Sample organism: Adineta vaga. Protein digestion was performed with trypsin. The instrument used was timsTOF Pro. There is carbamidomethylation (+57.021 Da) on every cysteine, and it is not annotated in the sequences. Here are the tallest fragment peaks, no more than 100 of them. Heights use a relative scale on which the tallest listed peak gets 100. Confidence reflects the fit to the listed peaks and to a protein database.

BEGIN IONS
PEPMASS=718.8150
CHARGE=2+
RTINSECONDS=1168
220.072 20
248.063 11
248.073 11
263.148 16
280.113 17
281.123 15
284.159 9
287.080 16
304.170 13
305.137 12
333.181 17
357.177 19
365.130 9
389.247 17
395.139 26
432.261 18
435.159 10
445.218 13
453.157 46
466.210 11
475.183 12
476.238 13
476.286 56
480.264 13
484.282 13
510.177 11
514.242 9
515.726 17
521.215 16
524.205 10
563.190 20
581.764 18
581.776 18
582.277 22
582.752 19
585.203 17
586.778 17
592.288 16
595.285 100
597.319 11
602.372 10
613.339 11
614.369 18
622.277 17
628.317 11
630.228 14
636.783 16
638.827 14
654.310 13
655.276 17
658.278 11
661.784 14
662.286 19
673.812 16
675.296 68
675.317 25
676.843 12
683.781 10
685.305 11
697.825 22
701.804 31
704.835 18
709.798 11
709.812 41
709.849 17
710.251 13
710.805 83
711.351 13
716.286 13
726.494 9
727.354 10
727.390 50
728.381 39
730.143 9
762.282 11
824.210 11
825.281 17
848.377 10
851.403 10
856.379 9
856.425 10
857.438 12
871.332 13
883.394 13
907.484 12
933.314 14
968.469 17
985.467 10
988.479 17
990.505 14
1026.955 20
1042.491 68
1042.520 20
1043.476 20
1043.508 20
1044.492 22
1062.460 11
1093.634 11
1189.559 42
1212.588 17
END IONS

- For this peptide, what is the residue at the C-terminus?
  Residue: arginine (R).

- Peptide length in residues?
  A total of 12 residues.

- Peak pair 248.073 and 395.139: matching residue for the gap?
  The difference is 147.066, which corresponds to phenylalanine (F), residue mass 147.068.

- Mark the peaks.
  389.247 → y3
476.286 → y4
613.339 → y5
727.390 → y6
856.425 → y7
985.467 → y8
1042.491 → y9
1189.559 → y10
595.285 → y10++
675.296 → y11++
248.073 → b2
395.139 → b3
710.251 → b6
586.778 → y10-NH3++
563.190 → b5-H2O
220.072 → a2
709.812 → precursor-H2O++
365.130 → CFG internal

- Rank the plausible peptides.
  SCFGEENHSTLR, high, 99%

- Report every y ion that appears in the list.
  y3, y4, y5, y6, y7, y8, y9, y10 and y11.